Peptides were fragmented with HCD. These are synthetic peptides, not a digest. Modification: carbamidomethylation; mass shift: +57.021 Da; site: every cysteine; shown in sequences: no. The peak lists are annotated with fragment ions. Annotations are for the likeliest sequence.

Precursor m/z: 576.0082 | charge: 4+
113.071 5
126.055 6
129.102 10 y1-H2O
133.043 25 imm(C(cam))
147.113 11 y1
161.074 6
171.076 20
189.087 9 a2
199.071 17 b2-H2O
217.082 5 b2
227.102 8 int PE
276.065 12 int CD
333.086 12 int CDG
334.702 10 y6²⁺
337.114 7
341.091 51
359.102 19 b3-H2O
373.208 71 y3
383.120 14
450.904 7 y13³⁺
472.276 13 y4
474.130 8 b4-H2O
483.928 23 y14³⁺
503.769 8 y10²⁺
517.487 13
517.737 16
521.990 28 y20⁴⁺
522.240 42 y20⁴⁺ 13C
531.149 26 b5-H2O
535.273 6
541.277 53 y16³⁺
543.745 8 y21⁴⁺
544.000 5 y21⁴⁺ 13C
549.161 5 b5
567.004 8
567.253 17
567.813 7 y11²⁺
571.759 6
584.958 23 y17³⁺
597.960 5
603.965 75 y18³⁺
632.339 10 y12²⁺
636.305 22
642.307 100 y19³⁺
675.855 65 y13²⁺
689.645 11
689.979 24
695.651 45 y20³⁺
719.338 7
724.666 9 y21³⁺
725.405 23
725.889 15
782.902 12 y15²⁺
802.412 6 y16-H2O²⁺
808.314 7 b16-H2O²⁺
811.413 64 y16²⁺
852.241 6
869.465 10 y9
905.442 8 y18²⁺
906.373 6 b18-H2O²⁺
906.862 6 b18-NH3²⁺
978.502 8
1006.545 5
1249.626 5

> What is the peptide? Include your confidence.
ESCDGMGDVSEKHGSGPVVPEK 99%